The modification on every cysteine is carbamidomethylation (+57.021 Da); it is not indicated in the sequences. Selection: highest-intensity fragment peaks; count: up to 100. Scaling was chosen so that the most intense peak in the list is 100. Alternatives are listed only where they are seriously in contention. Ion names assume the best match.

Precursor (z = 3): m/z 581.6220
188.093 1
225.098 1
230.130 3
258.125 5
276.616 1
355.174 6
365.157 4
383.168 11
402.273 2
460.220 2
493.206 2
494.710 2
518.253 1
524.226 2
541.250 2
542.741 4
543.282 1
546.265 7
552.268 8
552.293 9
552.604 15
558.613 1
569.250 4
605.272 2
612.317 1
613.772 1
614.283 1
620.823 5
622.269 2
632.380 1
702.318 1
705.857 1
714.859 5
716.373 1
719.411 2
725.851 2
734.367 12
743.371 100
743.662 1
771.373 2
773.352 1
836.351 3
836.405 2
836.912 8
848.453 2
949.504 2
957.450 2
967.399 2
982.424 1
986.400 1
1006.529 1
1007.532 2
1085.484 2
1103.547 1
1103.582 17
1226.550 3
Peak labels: 743.371 (y15++) | 1103.582 (y11) | 734.367 (y15-H2O++) | 383.168 (internal GTSH) | 552.293 (y11++) | 258.125 (b2) | 714.859 (y14++) | 620.823 (y12++) | 230.130 (a2) | 836.405 (y16++) | 848.453 (y8) | 402.273 (y4) | 949.504 (y9) | 719.411 (y7) | 622.269 (b6-H2O) | 612.317 (y12-NH3++) | 632.380 (y6) | 1006.529 (y10) | 543.282 (y11-H2O++) | 705.857 (y14-H2O++) | 225.098 (internal SH)
Putative IDs:
1) AWGTSHPGTESMVAALK, 99%
Precursor error: -0.9 ppm; Intensity explained: 65%; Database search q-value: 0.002; Stretches of unproven order: T4-S5, M12-V13, A14-K17

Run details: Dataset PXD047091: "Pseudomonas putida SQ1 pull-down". The sample under study is from Pseudomonas putida. The sample: strain: SQ1; material: cell lysate; medium: sulfoquinovose; extract: streptavidin pull-down, on-bead digest. Proteolysis was carried out with trypsin. Measured on Bruker Daltonics timsTOF series.